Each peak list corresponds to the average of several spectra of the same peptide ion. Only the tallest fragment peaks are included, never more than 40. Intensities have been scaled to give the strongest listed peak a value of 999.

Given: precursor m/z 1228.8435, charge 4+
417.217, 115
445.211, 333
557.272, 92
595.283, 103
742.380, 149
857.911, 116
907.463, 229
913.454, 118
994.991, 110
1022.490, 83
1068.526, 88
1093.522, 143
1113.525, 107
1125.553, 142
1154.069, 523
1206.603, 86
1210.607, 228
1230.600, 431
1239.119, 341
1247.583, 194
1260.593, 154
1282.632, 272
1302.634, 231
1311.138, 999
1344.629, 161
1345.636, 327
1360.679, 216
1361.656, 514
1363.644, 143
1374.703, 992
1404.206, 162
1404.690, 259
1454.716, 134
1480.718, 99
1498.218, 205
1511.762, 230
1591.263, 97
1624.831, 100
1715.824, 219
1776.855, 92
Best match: M(+15.99)SPLPTVENQFTPTTAWSTSVGSGIGNFYSNLHPALADNVVYAADR, probability 99%
Modifications: oxidation on M1
Monoisotopic mass: 4911.3450 Da
Explained intensity: 87%
Protein match: Outer membrane protein assembly factor BamB (bamB, P77774)
Protein positions: 32-77
Organism: Escherichia coli
Order taken from the database: M1-L4, P5-V7, E8-Q10, P13-A16, S30-N31, P34-A35, N39-V41, Y42-R46
Matched peaks:
417.217, 115 (a4)
445.211, 333 (b4)
557.272, 92 (internal-PTTAW)
595.283, 103 (y5)
742.380, 149 (b7)
857.911, 116 (unassigned)
907.463, 229 (y8)
913.454, 118 (y17++)
994.991, 110 (y18++)
1022.490, 83 (y9)
1068.526, 88 (y19++)
1093.522, 143 (y10)
1113.525, 107 (b10)
1125.553, 142 (y20++)
1154.069, 523 (y21++)
1206.603, 86 (y11)
1210.607, 228 (y22++)
1230.600, 431 (y23-NH3++)
1239.119, 341 (y23++)
1247.583, 194 (unassigned)
1260.593, 154 (b11)
1282.632, 272 (y24++)
1302.634, 231 (y25-NH3++)
1311.138, 999 (y25++)
1344.629, 161 (b12-NH3)
1345.636, 327 (unassigned)
1360.679, 216 (y26++)
1361.656, 514 (b12)
1363.644, 143 (unassigned)
1374.703, 992 (y13)
1404.206, 162 (y27++)
1404.690, 259 (y27++ iso1)
1454.716, 134 (y28++)
1480.718, 99 (unassigned)
1498.218, 205 (y29++)
1511.762, 230 (y14)
1591.263, 97 (y30++)
1624.831, 100 (y15)
1715.824, 219 (unassigned)
1776.855, 92 (unassigned)

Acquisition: Origin (species): Escherichia coli. How were the ions fragmented? By HCD.